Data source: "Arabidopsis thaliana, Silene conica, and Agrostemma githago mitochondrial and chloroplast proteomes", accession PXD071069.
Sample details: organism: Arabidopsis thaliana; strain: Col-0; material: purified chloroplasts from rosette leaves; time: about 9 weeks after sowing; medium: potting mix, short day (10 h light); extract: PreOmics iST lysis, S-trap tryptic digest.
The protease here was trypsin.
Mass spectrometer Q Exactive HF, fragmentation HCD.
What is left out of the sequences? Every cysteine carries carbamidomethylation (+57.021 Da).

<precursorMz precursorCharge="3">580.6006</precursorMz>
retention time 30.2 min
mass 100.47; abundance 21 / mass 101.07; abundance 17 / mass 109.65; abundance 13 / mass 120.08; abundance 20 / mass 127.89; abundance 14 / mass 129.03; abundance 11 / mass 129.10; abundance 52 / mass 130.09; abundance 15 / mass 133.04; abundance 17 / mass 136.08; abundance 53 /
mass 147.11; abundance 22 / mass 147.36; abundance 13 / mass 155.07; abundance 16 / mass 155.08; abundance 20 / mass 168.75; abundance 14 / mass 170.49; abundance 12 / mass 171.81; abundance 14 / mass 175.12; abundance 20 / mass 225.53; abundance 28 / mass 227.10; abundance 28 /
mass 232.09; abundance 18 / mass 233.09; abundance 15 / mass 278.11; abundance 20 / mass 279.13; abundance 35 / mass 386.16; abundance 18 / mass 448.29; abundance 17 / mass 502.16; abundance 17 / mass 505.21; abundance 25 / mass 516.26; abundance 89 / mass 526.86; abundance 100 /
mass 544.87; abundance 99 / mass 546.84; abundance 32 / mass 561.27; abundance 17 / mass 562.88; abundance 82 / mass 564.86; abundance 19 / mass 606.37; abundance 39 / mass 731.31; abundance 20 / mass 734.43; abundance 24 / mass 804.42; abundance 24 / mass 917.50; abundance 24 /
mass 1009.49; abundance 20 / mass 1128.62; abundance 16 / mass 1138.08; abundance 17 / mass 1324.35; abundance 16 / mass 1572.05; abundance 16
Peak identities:
y(1) +K: 147.11
y(5): 606.37
y(7) +GA: 734.43
y(9) +CD: 1009.49
b(4): 505.21
b(6) +PE: 731.31
y(1)-H2O: 129.10
y(1)-NH3: 130.09
b(2)-NH3: 227.10
immonium F: 120.08
immonium C(cam): 133.04
Best candidate: KDTCPECDGAGFVRK
Match probability: 90%
Alternative assignments: n/a
Mods: only the fixed ones; Molecular formula: C71H114N22O25S2; Precursor error: +1.9 ppm; Explained intensity: 23%; Cleavages seen: 5 of 14; Measured neutral mass: 1738.780 Da